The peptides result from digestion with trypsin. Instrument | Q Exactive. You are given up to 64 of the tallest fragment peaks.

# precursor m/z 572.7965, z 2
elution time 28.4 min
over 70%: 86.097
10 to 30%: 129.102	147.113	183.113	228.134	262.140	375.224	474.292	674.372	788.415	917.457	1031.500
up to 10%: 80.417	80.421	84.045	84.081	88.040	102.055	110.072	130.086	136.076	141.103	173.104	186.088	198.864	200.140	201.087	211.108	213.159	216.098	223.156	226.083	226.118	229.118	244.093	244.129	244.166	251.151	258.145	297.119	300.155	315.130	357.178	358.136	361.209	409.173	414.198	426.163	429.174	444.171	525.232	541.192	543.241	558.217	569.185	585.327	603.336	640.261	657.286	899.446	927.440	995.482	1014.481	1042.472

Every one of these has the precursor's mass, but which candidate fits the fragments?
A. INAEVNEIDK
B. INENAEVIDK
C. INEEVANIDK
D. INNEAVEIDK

Answer B: INENAEVIDK. The b and y ions that match come to 6 for A, 11 for B, 8 for C and 8 for D.

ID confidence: very high, 99%
Labelled peaks:
84.045: immonium E-H2O
84.081: immonium K-NH3
86.097: immonium L/I
88.040: immonium D
102.055: immonium E
129.102: y1-H2O
130.086: y1-NH3
147.113: y1
186.088: internal NA
200.140: a2
201.087: internal AE
211.108: b2-NH3
213.159: internal VI
216.098: internal NE-CO
226.083: internal NE-H2O
228.134: b2
229.118: internal EV
244.093: internal NE
244.129: y2-H2O
262.140: y2
297.119: internal ENA-H2O
300.155: internal AEV
315.130: internal ENA
357.178: b3
358.136: internal NEN
375.224: y3
414.198: internal NAEV
429.174: internal NENA
444.171: internal ENAE
474.292: y4
525.232: b5-NH3
585.327: y5-H2O
603.336: y5
674.372: y6
788.415: y7
899.446: y8-H2O
917.457: y8
1014.481: y9-NH3
1031.500: y9